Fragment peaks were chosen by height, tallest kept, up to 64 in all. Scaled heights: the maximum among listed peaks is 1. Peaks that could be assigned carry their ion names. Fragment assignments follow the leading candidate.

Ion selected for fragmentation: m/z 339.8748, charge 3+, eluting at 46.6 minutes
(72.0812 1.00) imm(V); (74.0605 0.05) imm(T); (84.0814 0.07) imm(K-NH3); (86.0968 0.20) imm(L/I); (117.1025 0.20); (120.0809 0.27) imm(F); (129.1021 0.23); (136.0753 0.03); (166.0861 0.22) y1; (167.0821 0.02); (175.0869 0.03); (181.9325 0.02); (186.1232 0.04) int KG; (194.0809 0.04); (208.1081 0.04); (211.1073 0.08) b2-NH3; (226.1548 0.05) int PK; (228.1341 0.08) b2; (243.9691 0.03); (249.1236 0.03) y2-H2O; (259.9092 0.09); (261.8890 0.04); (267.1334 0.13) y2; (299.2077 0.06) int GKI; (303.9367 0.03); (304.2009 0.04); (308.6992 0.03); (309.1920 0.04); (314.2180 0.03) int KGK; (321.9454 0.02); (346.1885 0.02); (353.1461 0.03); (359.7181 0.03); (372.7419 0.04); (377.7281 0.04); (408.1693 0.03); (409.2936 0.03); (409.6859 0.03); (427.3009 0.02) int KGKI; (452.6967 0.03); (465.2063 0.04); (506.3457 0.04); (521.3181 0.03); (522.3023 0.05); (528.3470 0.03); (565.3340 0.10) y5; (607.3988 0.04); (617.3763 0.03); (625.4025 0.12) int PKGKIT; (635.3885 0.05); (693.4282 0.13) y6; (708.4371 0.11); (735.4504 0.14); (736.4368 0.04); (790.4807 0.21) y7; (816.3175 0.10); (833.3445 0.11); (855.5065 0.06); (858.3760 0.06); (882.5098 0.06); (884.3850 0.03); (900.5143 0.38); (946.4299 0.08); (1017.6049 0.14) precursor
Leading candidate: VQPKGKITF
ID confidence: 99%
Modifications: none
Elemental formula: C48H80N12O12
Bond coverage: 5 of 8
Measured neutral mass: 1016.603 Da
Order not fixed by the main ion series: V1-Q2, G5-I7

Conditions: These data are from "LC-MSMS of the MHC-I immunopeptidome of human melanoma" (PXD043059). Sample species: Homo sapiens. The peptides were measured without protease digestion. Spectra were acquired on orbitrap.